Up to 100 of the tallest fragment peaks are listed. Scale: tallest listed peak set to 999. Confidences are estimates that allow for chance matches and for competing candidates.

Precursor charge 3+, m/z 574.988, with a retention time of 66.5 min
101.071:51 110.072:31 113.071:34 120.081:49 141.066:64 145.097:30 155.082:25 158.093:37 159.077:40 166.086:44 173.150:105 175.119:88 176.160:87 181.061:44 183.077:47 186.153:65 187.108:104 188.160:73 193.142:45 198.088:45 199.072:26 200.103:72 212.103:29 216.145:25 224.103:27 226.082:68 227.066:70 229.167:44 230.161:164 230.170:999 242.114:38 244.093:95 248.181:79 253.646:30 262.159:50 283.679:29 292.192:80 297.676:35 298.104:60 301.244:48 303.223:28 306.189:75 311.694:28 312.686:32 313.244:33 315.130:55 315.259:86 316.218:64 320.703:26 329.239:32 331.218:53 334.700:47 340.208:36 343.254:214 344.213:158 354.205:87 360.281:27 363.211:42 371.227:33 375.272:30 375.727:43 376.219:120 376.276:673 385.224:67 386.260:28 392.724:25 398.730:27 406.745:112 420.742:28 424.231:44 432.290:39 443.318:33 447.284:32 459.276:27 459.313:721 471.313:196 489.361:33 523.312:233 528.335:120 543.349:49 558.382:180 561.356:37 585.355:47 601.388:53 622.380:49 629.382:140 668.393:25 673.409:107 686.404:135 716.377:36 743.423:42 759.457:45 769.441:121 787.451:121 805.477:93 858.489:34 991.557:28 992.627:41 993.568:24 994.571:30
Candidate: [TMT6plex]-LQGTGTAQDVM[Oxidation]K[TMT6plex] [99%]
Mods: a TMT 6/10/11-plex tag on the N-terminus, oxidation on M11 and a TMT 6/10/11-plex tag on K12; Explained intensity: 56%; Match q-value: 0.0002; Protein's organism: Emiliania huxleyi; Stretches of unproven order: Q8-D9
Ions assigned: 230.170 is cleaved tag, 459.313 is y2-CH4SO, 376.276 is y1, 523.312 is y2, 343.254 is b1, 471.313 is b2, 558.382 is y3-CH4SO, 230.161 is y2-CH4SO++, 629.382 is b4, 686.404 is b5, 787.451 is b6, 769.441 is b6-H2O, 528.335 is b3, 673.409 is y4-CH4SO, 315.259 is a1, 315.130 is int AQD, 601.388 is a4, 101.071 is imm Q, 262.159 is y2++, 622.380 is y3, 759.457 is a6, 424.231 is y5-H2O++, 858.489 is b7, 443.318 is a2, 253.646 is y2-NH3++, 311.694 is y3++, 668.393 is b5-H2O

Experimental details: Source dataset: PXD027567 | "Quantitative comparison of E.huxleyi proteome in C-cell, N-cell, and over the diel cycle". Organism(s): Emiliania huxleyi. Enzyme used for proteolysis: trypsin. How were the spectra acquired? On Q Exactive HF, using HCD.